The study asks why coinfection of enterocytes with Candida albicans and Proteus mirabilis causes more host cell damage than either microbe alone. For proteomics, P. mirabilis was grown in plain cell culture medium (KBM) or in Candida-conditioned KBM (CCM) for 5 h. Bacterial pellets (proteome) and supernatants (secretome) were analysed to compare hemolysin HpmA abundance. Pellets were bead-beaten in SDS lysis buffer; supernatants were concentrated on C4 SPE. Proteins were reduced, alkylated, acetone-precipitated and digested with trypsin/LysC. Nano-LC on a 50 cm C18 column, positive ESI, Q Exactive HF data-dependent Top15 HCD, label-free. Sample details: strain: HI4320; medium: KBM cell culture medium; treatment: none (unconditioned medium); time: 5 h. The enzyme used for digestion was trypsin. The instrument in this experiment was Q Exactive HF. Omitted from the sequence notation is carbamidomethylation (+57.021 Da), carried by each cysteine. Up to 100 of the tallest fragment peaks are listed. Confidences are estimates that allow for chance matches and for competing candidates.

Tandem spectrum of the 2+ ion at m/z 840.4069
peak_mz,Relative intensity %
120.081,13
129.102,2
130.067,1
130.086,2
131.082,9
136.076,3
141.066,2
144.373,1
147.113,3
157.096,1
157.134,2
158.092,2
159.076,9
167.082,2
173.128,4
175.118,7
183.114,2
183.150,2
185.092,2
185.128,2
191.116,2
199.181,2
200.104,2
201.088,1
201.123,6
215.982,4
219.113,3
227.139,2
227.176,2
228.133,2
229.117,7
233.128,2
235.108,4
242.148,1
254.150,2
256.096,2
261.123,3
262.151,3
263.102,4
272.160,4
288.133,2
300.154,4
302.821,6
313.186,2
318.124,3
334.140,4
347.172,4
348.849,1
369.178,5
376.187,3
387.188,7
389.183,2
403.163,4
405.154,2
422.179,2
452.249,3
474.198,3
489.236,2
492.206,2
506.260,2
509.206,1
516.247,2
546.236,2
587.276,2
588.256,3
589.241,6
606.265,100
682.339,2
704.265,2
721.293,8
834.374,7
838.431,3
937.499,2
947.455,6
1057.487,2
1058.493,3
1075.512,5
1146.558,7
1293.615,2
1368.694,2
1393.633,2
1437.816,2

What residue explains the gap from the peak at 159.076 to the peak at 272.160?
With a residue mass of 113.084, leucine or isoleucine (L/I) matches the gap of 113.084.

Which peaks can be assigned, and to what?
606.265 (y5), 120.081 (immonium F), 159.076 (b2), 131.082 (a2), 721.293 (y6), 229.117 (int(LD)), 387.188 (b4), 834.374 (y7), 1146.558 (y10), 175.118 (y1), 947.455 (y8), 589.241 (y5-NH3), 201.123 (int(LD-CO)), 1075.512 (y9), 369.178 (b4-H2O), 272.160 (b3), 300.154 (int(ALD)), 263.102 (int(DF)), 235.108 (int(DF-CO)), 334.140 (int(DFA)), 347.172 (int(FAQ)), 376.187 (int(LDF)), 588.256 (y5-H2O), 1058.493 (y9-NH3), 318.124 (y2-NH3), 219.113 (int(FA)), 191.116 (int(FA-CO)), 1293.615 (y11), 157.134 (int(AL-CO)), 199.181 (int(LI-CO)), 254.150 (b3-H2O), 422.179 (y3), 200.104 (int(AQ)), 185.128 (int(AL)), 313.186 (int(AQL)), 516.247 (b5-H2O), 167.082 (int(PS-H2O)), 704.265 (y6-NH3), 405.154 (y3-NH3), 227.176 (int(LI)), 158.092 (y1-NH3), 185.092 (int(PS)), 587.276 (b6-H2O), 141.066 (b2-H2O), 509.206 (y4), 242.148 (int(QL)), 157.096 (int(PS-CO))

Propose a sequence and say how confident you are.
SALDFAQLIDPSSCR [99%]